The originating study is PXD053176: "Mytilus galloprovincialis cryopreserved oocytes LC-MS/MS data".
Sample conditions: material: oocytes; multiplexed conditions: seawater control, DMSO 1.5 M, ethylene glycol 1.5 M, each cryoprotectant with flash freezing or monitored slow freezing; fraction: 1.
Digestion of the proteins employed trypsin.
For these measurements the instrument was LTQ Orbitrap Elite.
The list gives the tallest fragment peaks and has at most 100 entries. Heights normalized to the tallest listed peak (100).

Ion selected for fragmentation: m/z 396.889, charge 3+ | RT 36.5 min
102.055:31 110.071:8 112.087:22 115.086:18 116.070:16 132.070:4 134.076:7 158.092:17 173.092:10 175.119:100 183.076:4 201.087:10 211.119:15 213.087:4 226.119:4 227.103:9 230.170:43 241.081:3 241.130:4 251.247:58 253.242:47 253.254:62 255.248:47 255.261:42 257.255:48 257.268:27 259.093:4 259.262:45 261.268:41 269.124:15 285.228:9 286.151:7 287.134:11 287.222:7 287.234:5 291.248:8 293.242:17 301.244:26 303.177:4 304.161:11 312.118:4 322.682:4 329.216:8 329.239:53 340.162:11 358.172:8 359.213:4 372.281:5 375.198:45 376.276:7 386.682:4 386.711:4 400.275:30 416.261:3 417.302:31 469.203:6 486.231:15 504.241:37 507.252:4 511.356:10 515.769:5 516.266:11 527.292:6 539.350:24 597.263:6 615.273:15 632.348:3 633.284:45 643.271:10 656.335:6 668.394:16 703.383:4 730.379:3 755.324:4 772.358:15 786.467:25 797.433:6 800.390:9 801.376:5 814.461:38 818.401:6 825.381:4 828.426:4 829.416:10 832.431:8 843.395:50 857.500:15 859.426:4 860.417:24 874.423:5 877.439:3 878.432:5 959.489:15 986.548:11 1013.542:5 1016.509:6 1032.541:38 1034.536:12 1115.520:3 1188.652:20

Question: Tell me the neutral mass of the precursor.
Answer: Multiplying (m/z − 1.00728) by 3 gives a neutral mass of 1187.645 Da.

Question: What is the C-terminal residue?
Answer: Arginine (R).

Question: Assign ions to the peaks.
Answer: y1 +R (175.119) | y2 +E (304.161) | y3 +A (375.198) | y4 +E (504.241) | y5 +E (633.284) | y7 +AR (860.417) | b1 +[TMT6plex]-V (329.239) | b2 +A (400.275) | b5 +REE (814.461) | y1-NH3 (158.092) | y2-H2O (286.151) | y2-NH3 (287.134) | y3-NH3 (358.172) | y4-H2O (486.231) | y5-H2O (615.273) | y6-NH3 (772.358) | y6-NH3++ (386.682) | y7-NH3 (843.395) | b3-NH3 (539.350) | b4-NH3 (668.394) | b5-NH3 (797.433) | a1 (301.244) | a2 (372.281) | a5 (786.467) | p (1188.652) | imm E (102.055) | imm R-NH3 (112.087) | tag ion (230.170)

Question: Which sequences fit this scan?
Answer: [TMT6plex]-VAREEAER (prob. 0.99)

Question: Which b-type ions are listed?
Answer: b1, b2 and b5.

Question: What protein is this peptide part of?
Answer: Radixin (MGAL_10B004859, A0A8B6D723), residues 341 to 348 (shared; other genes: 2).

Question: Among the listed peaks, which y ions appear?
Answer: y1, y2, y3, y4, y5 and y7.

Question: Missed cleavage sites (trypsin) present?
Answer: It contains 1, located after R3.